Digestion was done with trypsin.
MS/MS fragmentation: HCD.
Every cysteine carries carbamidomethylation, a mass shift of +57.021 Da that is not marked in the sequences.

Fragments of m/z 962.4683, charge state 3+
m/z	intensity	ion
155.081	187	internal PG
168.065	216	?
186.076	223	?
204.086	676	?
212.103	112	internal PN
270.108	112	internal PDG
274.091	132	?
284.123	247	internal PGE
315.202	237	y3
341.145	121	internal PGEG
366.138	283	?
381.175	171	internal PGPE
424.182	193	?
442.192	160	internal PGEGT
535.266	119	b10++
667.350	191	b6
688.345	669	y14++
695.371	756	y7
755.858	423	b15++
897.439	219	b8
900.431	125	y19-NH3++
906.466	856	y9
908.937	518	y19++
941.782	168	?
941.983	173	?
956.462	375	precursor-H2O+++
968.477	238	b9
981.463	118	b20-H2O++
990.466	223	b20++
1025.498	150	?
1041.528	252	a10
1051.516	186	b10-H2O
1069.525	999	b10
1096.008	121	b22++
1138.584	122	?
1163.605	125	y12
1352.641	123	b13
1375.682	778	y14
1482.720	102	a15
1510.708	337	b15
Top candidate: RAPVQDTEATPGEGTPDGSLPNPGPEPAK (good, 90%)
Chemical formula: C122H193N35O46 | Precursor mass error: -0.3 ppm | Bonds covered: 10 of 28 | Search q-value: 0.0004 | Order not fixed by the main ion series: R1-D6, T7-E8, P11-E13, G14-T15, P16-D17, G18-L20, P21-N22, P23-E26, P27-K29